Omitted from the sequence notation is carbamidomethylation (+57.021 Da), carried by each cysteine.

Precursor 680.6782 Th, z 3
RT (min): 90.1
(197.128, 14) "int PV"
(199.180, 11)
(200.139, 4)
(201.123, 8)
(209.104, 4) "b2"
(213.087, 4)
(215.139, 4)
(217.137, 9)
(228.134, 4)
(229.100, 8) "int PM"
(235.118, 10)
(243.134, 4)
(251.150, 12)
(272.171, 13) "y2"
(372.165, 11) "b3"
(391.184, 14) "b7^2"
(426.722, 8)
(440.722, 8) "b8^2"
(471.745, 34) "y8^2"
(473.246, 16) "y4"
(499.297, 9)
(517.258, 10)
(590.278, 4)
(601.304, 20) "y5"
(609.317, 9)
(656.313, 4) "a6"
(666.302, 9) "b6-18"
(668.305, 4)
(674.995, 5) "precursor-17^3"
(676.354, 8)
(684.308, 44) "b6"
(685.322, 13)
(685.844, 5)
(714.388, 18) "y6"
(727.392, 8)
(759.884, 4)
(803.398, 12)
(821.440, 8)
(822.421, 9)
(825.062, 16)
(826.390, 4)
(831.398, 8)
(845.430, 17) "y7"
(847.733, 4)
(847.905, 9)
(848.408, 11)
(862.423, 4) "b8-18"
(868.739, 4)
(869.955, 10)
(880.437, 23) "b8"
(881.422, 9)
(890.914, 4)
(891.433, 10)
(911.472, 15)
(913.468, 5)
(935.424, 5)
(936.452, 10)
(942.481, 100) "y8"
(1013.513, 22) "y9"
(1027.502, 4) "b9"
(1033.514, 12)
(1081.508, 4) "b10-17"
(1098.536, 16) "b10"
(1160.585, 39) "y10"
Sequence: AHYPSQPVFAPMLQSNPR
Confidence: very strong
Other candidates: none
Molecular formula: C92H138N26O25S; Mass error: +3.9 ppm; From protein: Ataxin-2-like protein (ATXN2L, Q8WWM7); Organism: Homo sapiens; Precursor neutral mass: 2039.013 Da

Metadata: The sample derives from Homo sapiens. Sample conditions: run type: fraction series; material: cell lysate tryptic digest; method: 2D SCX-RP UHPLC-MS/MS, long gradients; fraction: SCX 500 mM salt step. The spectra were recorded with HCD fragmentation.